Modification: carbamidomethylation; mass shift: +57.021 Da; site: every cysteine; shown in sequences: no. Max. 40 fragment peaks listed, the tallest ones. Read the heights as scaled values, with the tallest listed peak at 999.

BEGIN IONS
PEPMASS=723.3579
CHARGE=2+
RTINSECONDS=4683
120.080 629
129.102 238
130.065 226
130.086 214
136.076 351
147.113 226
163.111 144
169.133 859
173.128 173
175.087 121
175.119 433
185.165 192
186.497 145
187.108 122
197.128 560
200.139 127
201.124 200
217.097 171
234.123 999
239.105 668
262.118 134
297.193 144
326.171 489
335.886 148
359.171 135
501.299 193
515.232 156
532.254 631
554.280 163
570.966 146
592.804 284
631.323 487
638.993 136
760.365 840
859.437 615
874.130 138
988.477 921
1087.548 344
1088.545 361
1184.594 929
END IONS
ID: NFPVEVEVPMER
How sure: near certain, 99%
PTMs: none
Calculated mass: 1444.7021 Da
Mass error: -0.6 ppm
Matched intensity: 70%
From protein: DNA-dependent protein kinase catalytic subunit (PRKDC, P78527)
Species: Homo sapiens
Cleavage: one end was not made by the enzyme
Peak assignments: 175.119 -> y1, 532.254 -> y4, 631.323 -> y5, 760.365 -> y6, 859.437 -> y7, 988.477 -> y8, 1087.548 -> y9, 1184.594 -> y10, 592.804 -> y10++, 262.118 -> b2, 359.171 -> b3, 515.232 -> y4-NH3, 234.123 -> a2, 169.133 -> int PV-CO, 197.128 -> int PV, 326.171 -> int PVE, 554.280 -> int PVEVE, 120.080 -> imm(F), 1088.545 -> y9 13C

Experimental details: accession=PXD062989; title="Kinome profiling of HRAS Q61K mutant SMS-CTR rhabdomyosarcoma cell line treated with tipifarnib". The sample derives from Homo sapiens. Sample details: strain: SMS-CTR; material: rhabdomyosarcoma cell line; genotype: HRAS Q61K mutant; extract: multiplexed kinase inhibitor bead enrichment. Proteolysis: trypsin. Acquired on Q Exactive HF with HCD.